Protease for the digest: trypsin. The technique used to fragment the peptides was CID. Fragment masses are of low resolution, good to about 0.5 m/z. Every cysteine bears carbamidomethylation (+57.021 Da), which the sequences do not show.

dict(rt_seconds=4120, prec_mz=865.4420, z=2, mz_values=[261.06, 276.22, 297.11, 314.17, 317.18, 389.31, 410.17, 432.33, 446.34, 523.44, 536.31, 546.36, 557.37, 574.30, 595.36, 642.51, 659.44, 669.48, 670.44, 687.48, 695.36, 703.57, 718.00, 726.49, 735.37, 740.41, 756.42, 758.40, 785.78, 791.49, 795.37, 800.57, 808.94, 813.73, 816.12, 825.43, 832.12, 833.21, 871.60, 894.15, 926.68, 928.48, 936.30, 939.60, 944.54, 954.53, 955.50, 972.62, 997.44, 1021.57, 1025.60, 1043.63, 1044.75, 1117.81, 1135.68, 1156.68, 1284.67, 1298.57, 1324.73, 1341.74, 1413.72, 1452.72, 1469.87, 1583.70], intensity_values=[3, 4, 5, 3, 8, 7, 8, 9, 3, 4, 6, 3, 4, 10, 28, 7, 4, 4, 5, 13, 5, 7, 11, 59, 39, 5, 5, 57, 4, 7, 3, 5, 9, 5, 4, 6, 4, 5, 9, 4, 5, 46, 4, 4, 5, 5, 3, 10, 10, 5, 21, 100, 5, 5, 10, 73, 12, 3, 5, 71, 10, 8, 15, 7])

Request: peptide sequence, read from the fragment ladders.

With a charge of 2+, the precursor at m/z 865.4420 amounts to 1728.869 Da as a neutral molecule.

Reading from the C-terminal end, the y series starts at water plus a proton (19.018):
y ion 317.18: +298.16 = a gap, left open
y ion 432.33: +115.15 = D
y ion 595.36: +163.03 = Y
y ion 758.40: +163.04 = Y
y ion 871.60: +113.20 = L/I
y ion 928.48: +56.88 = G
y ion 1043.63: +115.15 = possibly D
y ion 1156.68: +113.05 = L/I
y ion 1284.67: +127.99 = K/Q
y ion 1341.74: +57.07 = G
y ion 1469.87: +128.13 = K/Q
Whole peptide (MH+) minus the last y ion: 260.01 = a gap, perhaps E + M, or F + L/I, or L/I + M(+15.99), or P + Y

From the N-terminus, the b series, with one proton (1.007) as its origin:
b ion 389.31: +388.30 = a gap, left open
b ion 446.34: +57.03 = G
b ion 574.30: +127.96 = K/Q
b ion 687.48: +113.18 = L/I
b ion 972.62: +285.14 = a gap, perhaps E + R, or V + W
b ion 1135.68: +163.06 = Y
b ion 1298.57: +162.89 = Y
b ion 1413.72: +115.15 = D
b ion 1583.70: +169.98 = a gap, perhaps A + V, or G + L/I
Delta mass, final b ion to full peptide (MH+ minus water): 128.17 = K/Q

What the steps support is [260.01 Da](K/Q)G(K/Q)L[115.15 Da]GLYYD[169.98 Da](K/Q); they leave the rest open. L stands for leucine or isoleucine, which have the same mass.

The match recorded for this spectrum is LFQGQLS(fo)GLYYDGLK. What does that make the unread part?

Gap 260.01 -> LF (260.152)
Gap 115.15 -> S(fo) (115.027)
Gap 169.98 -> GL (170.106)
Its calculated mass is 1728.872 Da, and the precursor gives 1728.869.

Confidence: 90%
Ion assignments: y9 = 1043.63, y10 = 1156.68, y12 = 1341.74, y13-H2O 2+ = 726.49, y6 = 758.40, y8 = 928.48, y13 2+ = 735.37, y5 = 595.36, y9-H2O = 1025.60, y13 = 1469.87, b6 = 687.48, y11 = 1284.67, b9 = 972.62, b10 = 1135.68, b12 = 1413.72, b5 = 574.30, y14 2+ = 808.94, y7 = 871.60, y4 = 432.33, y3 = 317.18, b3 = 389.31, b14 = 1583.70, y12-NH3 = 1324.73, b6-NH3 = 670.44, y6-H2O = 740.41, b9-H2O = 954.53, a9 = 944.54, y9 13C = 1044.75, b5-NH3 = 557.37, a6 = 659.44, b6-H2O = 669.48, b4 = 446.34, a5 = 546.36, b11 = 1298.57